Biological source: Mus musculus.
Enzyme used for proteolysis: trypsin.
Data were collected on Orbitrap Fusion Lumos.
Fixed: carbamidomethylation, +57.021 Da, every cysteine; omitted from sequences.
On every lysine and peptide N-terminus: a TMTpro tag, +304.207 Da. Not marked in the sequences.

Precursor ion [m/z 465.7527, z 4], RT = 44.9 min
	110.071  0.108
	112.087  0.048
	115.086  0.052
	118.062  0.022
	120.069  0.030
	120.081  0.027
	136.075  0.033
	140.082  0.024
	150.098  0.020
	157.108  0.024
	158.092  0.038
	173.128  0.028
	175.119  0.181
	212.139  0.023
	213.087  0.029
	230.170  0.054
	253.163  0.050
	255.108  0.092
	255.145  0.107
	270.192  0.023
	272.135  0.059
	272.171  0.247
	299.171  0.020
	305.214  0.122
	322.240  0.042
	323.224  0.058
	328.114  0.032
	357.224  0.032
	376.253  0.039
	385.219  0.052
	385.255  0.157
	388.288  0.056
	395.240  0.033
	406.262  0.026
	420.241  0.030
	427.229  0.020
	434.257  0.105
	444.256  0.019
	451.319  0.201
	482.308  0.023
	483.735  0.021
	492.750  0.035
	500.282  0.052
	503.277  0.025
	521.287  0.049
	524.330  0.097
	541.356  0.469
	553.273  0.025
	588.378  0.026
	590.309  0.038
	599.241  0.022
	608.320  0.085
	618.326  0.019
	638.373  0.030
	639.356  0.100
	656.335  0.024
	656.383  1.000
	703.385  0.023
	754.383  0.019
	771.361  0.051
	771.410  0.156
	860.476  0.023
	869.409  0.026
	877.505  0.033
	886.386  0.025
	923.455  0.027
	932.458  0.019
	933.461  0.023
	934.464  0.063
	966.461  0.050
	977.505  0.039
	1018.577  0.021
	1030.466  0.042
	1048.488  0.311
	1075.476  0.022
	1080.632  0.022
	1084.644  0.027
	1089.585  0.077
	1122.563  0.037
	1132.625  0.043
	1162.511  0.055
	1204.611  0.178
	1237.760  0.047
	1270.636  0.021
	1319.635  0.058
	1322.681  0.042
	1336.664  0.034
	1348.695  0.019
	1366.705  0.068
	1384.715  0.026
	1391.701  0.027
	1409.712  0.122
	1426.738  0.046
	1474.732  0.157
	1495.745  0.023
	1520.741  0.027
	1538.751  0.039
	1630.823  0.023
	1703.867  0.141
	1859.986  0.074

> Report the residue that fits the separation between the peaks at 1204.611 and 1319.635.
The observed gap, 115.024, agrees with the residue mass of aspartate (D), 115.027.

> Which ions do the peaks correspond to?
112.087 imm(R-NH3); 157.108 y(1)-H2O; 158.092 y(1)-NH3; 175.119 y(1); 213.087 int PD; 255.145 y(2)-NH3; 270.192 int LR; 272.135 int DR; 272.171 y(2); 305.214 intact tag; 328.114 int PDD; 357.224 int SLR; 385.219 int DRI; 385.255 y(3); 406.262 a(1); 434.257 b(1); 444.256 int SSLR; 483.735 y(8)-NH3^2; 503.277 b(2)-H2O; 521.287 b(2); 524.330 y(4)-NH3; 541.356 y(4); 590.309 b(3)-H2O; 599.241 int PDDDR; 608.320 b(3); 618.326 y(10)-NH3^2; 638.373 y(5)-H2O; 639.356 y(5)-NH3; 656.383 y(5); 754.383 y(6)-NH3; 771.410 y(6); 860.476 b(5)-NH3; 869.409 y(7)-NH3; 877.505 b(5); 966.461 y(8)-NH3; 1089.585 b(7); 1122.563 y(9)-NH3; 1204.611 b(8); 1319.635 b(9); 1322.681 y(11)-NH3; 1409.712 y(12)-NH3; 1426.738 y(12); 1859.986 precursor

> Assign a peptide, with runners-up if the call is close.
1. ESSLRPDDDRIPR (firm)

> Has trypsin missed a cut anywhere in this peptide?
1 missed, following R10.

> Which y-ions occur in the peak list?
y1, y2, y3, y4, y5, y6 and y12.

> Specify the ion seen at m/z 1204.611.
m/z 1204.611 is identified as b(8), representing the first 8 residues (ESSLRPDD), charge 1+.